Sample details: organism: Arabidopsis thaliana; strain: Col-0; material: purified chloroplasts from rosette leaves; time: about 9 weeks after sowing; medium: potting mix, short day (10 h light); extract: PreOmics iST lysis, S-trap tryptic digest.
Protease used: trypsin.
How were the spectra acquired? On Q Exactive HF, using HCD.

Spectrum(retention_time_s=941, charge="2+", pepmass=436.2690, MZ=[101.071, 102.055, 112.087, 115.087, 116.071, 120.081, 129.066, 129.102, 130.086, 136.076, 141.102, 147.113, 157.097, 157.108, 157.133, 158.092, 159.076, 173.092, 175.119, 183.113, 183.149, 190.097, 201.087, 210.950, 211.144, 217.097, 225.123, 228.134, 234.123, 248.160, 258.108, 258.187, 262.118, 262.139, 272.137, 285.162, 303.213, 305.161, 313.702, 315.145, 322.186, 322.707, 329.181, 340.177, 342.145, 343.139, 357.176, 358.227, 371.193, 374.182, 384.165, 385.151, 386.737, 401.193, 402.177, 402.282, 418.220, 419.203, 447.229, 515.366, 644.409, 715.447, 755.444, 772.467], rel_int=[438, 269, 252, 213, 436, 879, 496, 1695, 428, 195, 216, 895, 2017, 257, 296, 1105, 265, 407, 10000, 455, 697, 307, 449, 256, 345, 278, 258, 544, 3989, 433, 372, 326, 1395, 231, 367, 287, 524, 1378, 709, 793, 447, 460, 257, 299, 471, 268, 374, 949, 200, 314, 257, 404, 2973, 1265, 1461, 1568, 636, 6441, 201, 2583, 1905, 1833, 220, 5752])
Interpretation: VGAEIVKR [very likely]
Mods: none; Monoisotopic mass: 870.5287 Da; Precursor error: -6.0 ppm; Cleavages seen: 7 of 7; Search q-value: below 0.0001; Measured neutral mass: 870.523 Da; Residues whose order the peaks leave open: none
Marked peaks: 101.071 = internal-GA-CO; 102.055 = E immonium; 112.087 = R-NH3 immonium; 129.066 = internal-GA; 129.102 = a2; 157.097 = b2; 157.108 = y1-H2O; 158.092 = y1-NH3; 173.092 = internal-AE-CO; 175.119 = y1; 201.087 = internal-AE; 228.134 = b3; 258.108 = internal-GAE; 258.187 = y4++; 303.213 = y2; 313.702 = y5-H2O++; 322.707 = y5++; 329.181 = a4; 357.176 = b4; 358.227 = y6++; 371.193 = internal-GAEI; 386.737 = y7++; 402.282 = y3; 515.366 = y4; 644.409 = y5; 715.447 = y6; 755.444 = y7-NH3; 772.467 = y7